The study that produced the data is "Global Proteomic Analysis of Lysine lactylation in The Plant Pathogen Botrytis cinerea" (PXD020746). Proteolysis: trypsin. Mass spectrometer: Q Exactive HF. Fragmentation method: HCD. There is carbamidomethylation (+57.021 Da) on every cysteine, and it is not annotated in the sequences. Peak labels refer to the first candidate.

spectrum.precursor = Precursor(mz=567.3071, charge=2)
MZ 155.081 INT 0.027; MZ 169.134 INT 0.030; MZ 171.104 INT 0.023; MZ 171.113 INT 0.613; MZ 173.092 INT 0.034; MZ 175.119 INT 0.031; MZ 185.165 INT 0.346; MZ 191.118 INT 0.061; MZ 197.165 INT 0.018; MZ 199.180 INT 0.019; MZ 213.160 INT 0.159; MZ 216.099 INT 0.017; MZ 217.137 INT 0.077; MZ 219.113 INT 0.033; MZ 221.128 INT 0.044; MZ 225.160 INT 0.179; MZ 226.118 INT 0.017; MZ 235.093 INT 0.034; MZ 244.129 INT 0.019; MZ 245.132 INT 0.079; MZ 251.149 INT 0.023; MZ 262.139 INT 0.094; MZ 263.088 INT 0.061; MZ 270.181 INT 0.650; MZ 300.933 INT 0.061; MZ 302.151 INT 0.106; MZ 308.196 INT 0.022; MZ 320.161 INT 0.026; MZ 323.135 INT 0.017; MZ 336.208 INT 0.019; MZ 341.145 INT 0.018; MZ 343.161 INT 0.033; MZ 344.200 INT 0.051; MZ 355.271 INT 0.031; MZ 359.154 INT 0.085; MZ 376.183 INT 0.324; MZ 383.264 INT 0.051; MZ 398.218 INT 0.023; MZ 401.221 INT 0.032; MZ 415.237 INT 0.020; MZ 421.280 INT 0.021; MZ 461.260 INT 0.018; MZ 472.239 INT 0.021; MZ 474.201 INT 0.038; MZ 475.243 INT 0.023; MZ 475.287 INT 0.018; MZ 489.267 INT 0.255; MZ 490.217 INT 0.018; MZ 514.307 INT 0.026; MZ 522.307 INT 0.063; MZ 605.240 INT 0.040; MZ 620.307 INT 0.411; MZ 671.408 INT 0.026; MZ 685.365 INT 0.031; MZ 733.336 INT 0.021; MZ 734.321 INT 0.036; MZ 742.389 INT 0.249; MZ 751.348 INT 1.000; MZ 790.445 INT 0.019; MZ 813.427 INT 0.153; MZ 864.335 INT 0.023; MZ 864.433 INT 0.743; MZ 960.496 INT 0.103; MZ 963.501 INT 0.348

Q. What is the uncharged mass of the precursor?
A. The neutral mass is 1132.600 Da, from (m/z − 1.00728) × 2.

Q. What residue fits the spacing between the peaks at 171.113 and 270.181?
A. The spacing of 99.068 matches valine (V), whose residue mass is 99.068.

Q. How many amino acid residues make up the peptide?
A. 10 amino acid residues.

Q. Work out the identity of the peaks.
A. 171.113: b2, 185.165: int(IV-CO), 213.160: int(IV), 217.137: int(IM-CO), 235.093: int(MM-CO), 244.129: y2-H2O, 245.132: int(IM), 262.139: y2, 263.088: int(MM), 270.181: b3, 343.161: int(IND), 344.200: int(VIM), 355.271: a4, 359.154: y3-NH3, 376.183: y3, 383.264: b4, 472.239: y4-NH3, 474.201: int(MIND), 475.243: int(VIMM), 489.267: y4, 490.217: int(MMIN), 514.307: b5, 620.307: y5, 733.336: y6-H2O, 734.321: y6-NH3, 751.348: y6, 864.433: y7, 963.501: y8

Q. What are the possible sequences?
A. GIVIMMINDK
Confidence: 0.99
Runners-up: none close

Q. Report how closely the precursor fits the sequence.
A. The deviation from the calculated m/z of 567.3065 is +1.1 ppm.

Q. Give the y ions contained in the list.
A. y2, y3, y4, y5, y6, y7 and y8.

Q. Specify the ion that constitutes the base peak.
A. The peak at m/z 751.348 is the ion y6, which here means the last 6 residues (MMINDK), charge 1+.